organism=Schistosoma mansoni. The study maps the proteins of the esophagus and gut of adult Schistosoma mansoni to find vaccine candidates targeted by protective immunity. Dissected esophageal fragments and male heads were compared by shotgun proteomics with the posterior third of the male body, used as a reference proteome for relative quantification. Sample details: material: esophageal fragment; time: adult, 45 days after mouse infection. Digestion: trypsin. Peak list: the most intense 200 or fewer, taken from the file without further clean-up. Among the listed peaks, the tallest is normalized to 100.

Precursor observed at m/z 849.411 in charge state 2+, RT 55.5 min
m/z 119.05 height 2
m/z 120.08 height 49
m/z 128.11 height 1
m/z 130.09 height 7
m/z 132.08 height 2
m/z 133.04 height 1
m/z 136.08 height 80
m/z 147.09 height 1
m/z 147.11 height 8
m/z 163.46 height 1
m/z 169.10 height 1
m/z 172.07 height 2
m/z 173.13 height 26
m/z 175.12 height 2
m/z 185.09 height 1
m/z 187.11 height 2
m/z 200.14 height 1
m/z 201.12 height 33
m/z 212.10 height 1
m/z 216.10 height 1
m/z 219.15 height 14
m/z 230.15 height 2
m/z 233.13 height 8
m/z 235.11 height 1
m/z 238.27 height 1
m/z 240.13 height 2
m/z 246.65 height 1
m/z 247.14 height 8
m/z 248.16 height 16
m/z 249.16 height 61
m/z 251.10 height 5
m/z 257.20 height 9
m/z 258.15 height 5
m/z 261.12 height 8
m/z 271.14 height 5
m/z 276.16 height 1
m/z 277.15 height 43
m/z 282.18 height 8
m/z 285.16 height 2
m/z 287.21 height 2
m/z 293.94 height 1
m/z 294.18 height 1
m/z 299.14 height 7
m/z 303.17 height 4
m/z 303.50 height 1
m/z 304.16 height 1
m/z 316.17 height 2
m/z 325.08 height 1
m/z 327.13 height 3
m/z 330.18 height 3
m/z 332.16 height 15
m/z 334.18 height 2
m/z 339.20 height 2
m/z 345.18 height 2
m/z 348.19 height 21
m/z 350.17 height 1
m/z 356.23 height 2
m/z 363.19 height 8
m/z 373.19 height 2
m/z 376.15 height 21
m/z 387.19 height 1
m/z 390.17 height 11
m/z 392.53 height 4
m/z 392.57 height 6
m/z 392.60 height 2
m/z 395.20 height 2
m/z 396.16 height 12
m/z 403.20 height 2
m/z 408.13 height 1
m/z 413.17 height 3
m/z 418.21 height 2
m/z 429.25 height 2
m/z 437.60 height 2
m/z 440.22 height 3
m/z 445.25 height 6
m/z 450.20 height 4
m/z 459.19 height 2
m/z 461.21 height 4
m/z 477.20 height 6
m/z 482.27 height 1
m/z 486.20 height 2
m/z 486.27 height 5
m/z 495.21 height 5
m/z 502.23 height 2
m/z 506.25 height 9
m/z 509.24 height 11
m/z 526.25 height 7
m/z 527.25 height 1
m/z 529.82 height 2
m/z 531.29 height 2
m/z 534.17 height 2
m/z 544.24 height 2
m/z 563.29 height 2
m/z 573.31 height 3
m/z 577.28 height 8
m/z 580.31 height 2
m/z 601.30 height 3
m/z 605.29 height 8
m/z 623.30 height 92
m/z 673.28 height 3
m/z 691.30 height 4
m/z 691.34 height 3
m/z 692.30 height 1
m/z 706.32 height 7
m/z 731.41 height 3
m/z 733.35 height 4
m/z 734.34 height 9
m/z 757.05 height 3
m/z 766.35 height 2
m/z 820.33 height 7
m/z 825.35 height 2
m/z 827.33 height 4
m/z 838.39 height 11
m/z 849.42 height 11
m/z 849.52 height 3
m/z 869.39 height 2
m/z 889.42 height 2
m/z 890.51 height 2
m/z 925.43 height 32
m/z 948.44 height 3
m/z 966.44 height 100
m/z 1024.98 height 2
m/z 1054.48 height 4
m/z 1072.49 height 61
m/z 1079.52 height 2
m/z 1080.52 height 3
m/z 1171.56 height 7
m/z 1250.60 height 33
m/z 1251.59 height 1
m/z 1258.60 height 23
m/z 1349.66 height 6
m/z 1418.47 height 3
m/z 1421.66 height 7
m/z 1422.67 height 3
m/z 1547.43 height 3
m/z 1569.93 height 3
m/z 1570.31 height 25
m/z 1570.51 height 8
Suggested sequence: LYYSVFSSQPYDTK, 0.90
Molecular formula: C80H112N16O25; Monoisotopic mass: 1696.7985 Da; Share of listed intensity explained: 57%; Neutral mass: 1696.807 Da
Peak identities: 147.11 (y_1); 248.16 (y_2); 363.19 (y_3); 526.25 (y_4); 623.30 (y_5); 838.39 (y_7); 925.43 (y_8); 1072.49 (y_9); 1171.56 (y_10); 1258.60 (y_11); 1421.66 (y_12); 277.15 (b_2); 440.22 (b_3); 130.09 (y_1-NH3); 230.15 (y_2-H2O); 345.18 (y_3-H2O); 605.29 (y_5-H2O); 733.35 (y_6-H2O); 734.34 (y_6-NH3); 1054.48 (y_9-H2O); 577.28 (y_10-H2O(2+)); 509.24 (b_4-H2O); 249.16 (a_2); 169.10 (internal-SV-H2O); 187.11 (internal-SV); 216.10 (internal-SQ); 219.15 (internal-VF-CO); 233.13 (internal-PY-CO); 235.11 (internal-FS); 247.14 (internal-VF); 251.10 (internal-YS); 261.12 (internal-PY); 299.14 (internal-YY-CO); 316.17 (internal-SVF-H2O); 327.13 (internal-YY); 332.16 (internal-YSV-H2O); 334.18 (internal-SVF); 350.17 (internal-YSV); 376.15 (internal-PYD); 450.20 (internal-FSSQ); 477.20 (internal-PYDT); 120.08 (immonium F); 136.08 (immonium Y); 527.25 (y_4 13C); 1422.67 (y_12 13C)